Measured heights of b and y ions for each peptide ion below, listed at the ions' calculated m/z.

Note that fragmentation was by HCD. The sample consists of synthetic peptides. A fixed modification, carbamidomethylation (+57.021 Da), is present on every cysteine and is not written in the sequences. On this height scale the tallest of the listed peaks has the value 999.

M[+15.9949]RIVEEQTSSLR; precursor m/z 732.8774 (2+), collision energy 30
mass=175.119;height=999 y1
mass=304.144;height=200 b2
mass=691.373;height=736 y6
mass=820.416;height=949 y7
mass=902.440;height=186 b7
mass=949.458;height=751 y8
mass=1048.527;height=906 y9
mass=1090.520;height=200 b9
mass=1161.611;height=999 y10
mass=1290.636;height=244 b11

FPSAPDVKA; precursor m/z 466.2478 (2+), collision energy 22
mass=218.150;height=56 y2
mass=245.128;height=230 b2
mass=265.153;height=31 y5^2
mass=317.218;height=405 y3
mass=332.160;height=39 b3
mass=344.187;height=16 y7^2
mass=392.714;height=999 y8^2
mass=403.198;height=100 b4
mass=421.724;height=46 b8^2
mass=432.245;height=5 y4
mass=529.298;height=181 y5
mass=600.335;height=59 y6
mass=615.277;height=411 b6
mass=687.367;height=506 y7
mass=714.346;height=177 b7
mass=784.420;height=129 y8
mass=842.441;height=10 b8

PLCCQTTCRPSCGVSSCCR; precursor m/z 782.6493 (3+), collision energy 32
mass=175.119;height=44 y1
mass=211.144;height=186 b2
mass=371.175;height=135 b3
mass=495.180;height=19 y3
mass=531.205;height=22 b4
mass=582.212;height=22 y4
mass=585.228;height=11 y10^2
mass=589.249;height=21 b9^2
mass=659.264;height=22 b5
mass=663.279;height=44 y11^2
mass=669.244;height=81 y5
mass=743.294;height=72 y12^2
mass=768.313;height=31 y6
mass=793.818;height=191 y13^2
mass=825.334;height=62 y7
mass=844.342;height=388 y14^2
mass=908.371;height=261 y15^2
mass=985.365;height=24 y8
mass=988.387;height=537 y16^2
mass=1068.402;height=999 y17^2
mass=1072.397;height=19 y9
mass=1124.944;height=368 y18^2
mass=1169.450;height=141 y10

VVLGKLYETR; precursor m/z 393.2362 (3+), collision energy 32
mass=175.119;height=443 y1
mass=199.144;height=174 b2
mass=276.167;height=324 y2
mass=405.209;height=200 y3
mass=433.740;height=224 y7^2
mass=490.282;height=202 y8^2
mass=539.816;height=36 y9^2
mass=568.273;height=858 y4
mass=681.357;height=999 y5
mass=809.452;height=84 y6
mass=866.473;height=415 y7
mass=979.557;height=23 y8

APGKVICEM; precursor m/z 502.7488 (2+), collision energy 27
mass=150.058;height=379 y1
mass=169.097;height=124 b2
mass=279.101;height=45 y2
mass=354.214;height=79 b4
mass=428.223;height=122 b8^2
mass=439.132;height=138 y3
mass=453.282;height=47 b5
mass=467.230;height=999 y8^2
mass=566.366;height=157 b6
mass=726.397;height=215 b7
mass=836.400;height=347 y7
mass=855.439;height=173 b8
mass=933.453;height=100 y8

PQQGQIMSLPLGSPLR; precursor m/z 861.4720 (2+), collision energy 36
mass=175.119;height=164 y1
mass=226.119;height=791 b2
mass=354.177;height=347 b3
mass=385.256;height=149 y3
mass=411.199;height=148 b4
mass=472.288;height=40 y4
mass=529.309;height=157 y5
mass=539.257;height=191 b5
mass=642.393;height=32 y6
mass=652.341;height=87 b6
mass=739.446;height=999 y7
mass=783.382;height=16 b7
mass=852.530;height=208 y8
mass=870.414;height=10 b8
mass=939.562;height=567 y9
mass=1070.603;height=914 y10
mass=1183.687;height=516 y11
mass=1311.745;height=114 y12
mass=1368.767;height=479 y13
mass=1496.825;height=248 y14

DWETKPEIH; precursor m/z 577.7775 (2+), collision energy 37
mass=156.077;height=999 y1
mass=269.161;height=284 y2
mass=302.114;height=390 b2
mass=362.703;height=9 y6^2
mass=398.203;height=38 y3
mass=427.224;height=12 y7^2
mass=431.156;height=90 b3
mass=495.256;height=604 y4
mass=520.264;height=23 y8^2
mass=532.204;height=29 b4
mass=623.351;height=87 y5
mass=724.399;height=104 y6
mass=757.352;height=5 b6
mass=853.441;height=89 y7
mass=886.394;height=16 b7
mass=999.478;height=6 b8

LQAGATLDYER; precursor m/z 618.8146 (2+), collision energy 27
mass=175.119;height=34 y1
mass=242.150;height=721 b2
mass=304.162;height=14 y2
mass=313.187;height=174 b3
mass=370.208;height=20 b4
mass=398.695;height=7 y6^2
mass=434.214;height=2 y7^2
mass=441.246;height=30 b5
mass=462.725;height=1 y8^2
mass=467.225;height=77 y3
mass=498.243;height=10 y9^2
mass=542.293;height=11 b6
mass=562.273;height=60 y10^2
mass=582.252;height=86 y4
mass=655.377;height=5 b7
mass=695.336;height=90 y5
mass=770.404;height=4 b8
mass=796.384;height=178 y6
mass=867.421;height=60 y7
mass=924.442;height=309 y8
mass=995.479;height=999 y9
mass=1062.510;height=1 b10
mass=1123.538;height=14 y10

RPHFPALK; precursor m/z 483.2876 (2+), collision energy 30
mass=147.113;height=999 y1
mass=254.161;height=218 b2
mass=260.197;height=265 y2
mass=269.648;height=88 b4^2
mass=318.174;height=185 b5^2
mass=331.234;height=30 y3
mass=353.693;height=597 b6^2
mass=391.220;height=79 b3
mass=405.237;height=54 y7^2
mass=410.235;height=76 b7^2
mass=428.287;height=224 y4
mass=538.288;height=407 b4
mass=575.355;height=45 y5
mass=706.378;height=594 b6
mass=712.414;height=81 y6
mass=809.467;height=39 y7
mass=819.462;height=578 b7

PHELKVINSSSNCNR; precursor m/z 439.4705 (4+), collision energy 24
mass=175.119;height=183 y1
mass=225.100;height=176 y3^2
mass=235.119;height=195 b2
mass=282.121;height=111 y4^2
mass=289.162;height=443 y2
mass=311.184;height=51 b8^3
mass=325.637;height=54 y5^2
mass=364.162;height=95 b3
mass=409.250;height=36 b7^2
mass=449.193;height=999 y3
mass=466.272;height=240 b8^2
mass=477.246;height=96 b4
mass=509.788;height=540 b9^2
mass=553.304;height=189 b10^2
mass=563.235;height=563 y4
mass=596.820;height=211 b11^2
mass=605.341;height=107 b5
mass=650.267;height=601 y5
mass=653.841;height=161 b12^2

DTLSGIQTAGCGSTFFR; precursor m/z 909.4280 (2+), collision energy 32
mass=175.119;height=322 y1
mass=217.082;height=277 b2
mass=322.187;height=153 y2
mass=330.166;height=119 b3
mass=417.198;height=116 b4
mass=469.256;height=127 y3
mass=474.219;height=206 b5
mass=570.303;height=150 y4
mass=587.304;height=137 b6
mass=657.336;height=58 y5
mass=714.357;height=286 y6
mass=715.362;height=76 b7
mass=874.388;height=249 y7
mass=931.409;height=999 y8
mass=1002.446;height=746 y9
mass=1103.494;height=895 y10
mass=1104.499;height=351 b11
mass=1231.552;height=908 y11
mass=1344.636;height=116 y12
mass=1401.658;height=171 y13
mass=1488.690;height=69 y14

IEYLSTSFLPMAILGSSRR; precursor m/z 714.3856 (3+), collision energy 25
mass=175.119;height=7 y1
mass=243.134;height=447 b2
mass=406.197;height=311 b3
mass=519.281;height=56 b4
mass=544.306;height=38 y10^2
mass=562.306;height=5 y5
mass=600.848;height=48 y11^2
mass=606.313;height=17 b5
mass=674.382;height=119 y12^2
mass=675.390;height=40 y6
mass=707.361;height=7 b6
mass=717.898;height=205 y13^2
mass=768.422;height=307 y14^2
mass=811.938;height=999 y15^2
mass=868.480;height=394 y16^2
mass=950.011;height=685 y17^2
mass=1014.533;height=95 y18^2